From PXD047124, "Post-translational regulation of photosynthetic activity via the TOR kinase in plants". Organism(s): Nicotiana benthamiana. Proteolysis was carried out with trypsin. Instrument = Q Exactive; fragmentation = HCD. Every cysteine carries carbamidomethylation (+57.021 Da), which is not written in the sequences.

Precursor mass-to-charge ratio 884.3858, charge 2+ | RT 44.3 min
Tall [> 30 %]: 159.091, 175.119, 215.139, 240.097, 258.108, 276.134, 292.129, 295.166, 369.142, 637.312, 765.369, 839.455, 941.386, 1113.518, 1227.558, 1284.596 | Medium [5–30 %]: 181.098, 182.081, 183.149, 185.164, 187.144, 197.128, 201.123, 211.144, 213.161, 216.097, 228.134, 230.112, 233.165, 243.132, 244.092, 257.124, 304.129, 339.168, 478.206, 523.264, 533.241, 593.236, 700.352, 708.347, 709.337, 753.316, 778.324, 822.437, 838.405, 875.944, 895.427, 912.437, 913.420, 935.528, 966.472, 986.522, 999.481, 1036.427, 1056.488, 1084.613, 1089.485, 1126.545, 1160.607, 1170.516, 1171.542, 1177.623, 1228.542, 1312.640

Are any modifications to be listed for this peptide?
Modifications to report: none.

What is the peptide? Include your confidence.
- YQWDQGYFQQEIY [secure, 99%]

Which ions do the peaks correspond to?
y1: 182.081
y2: 295.166
b2: 292.129
b3: 478.206
b4: 593.236
b6: 778.324
b7: 941.386
imm. W: 159.091